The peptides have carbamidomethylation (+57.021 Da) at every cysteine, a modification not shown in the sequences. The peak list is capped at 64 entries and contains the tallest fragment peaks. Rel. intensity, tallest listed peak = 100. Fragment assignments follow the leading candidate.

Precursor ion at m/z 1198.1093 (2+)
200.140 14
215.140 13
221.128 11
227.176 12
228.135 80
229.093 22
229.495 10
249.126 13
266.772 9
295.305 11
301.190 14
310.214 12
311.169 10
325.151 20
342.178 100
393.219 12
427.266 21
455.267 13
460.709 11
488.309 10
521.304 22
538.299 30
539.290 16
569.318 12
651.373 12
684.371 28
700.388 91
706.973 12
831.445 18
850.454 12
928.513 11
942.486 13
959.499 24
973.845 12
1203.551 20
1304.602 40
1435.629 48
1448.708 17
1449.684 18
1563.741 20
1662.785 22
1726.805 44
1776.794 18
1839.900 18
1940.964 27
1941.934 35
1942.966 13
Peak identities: 521.304 (y4), 684.371 (y5), 831.445 (y6), 959.499 (y7), 1448.708 (y11), 1563.741 (y12), 1726.805 (y13), 1839.900 (y14), 1940.964 (y15), 228.135 (b2), 342.178 (b3), 455.267 (b4), 942.486 (y7-NH3), 325.151 (b3-NH3), 538.299 (b5-H2O), 539.290 (b5-NH3), 651.373 (b6-H2O), 200.140 (a2), 427.266 (a4), 215.140 (internal-IT), 229.093 (internal-NN)
Sequences that fit:
1) INNITIYDNDFIQFYNFIK (99%)
PTMs: none
Matched intensity: 53%
Bond coverage: 11 of 18
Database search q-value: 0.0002
Neutral mass: 2394.204 Da

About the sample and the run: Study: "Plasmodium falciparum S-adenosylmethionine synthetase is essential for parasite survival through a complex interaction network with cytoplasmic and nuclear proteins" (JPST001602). Digestion enzyme: trypsin. Fragmentation = HCD.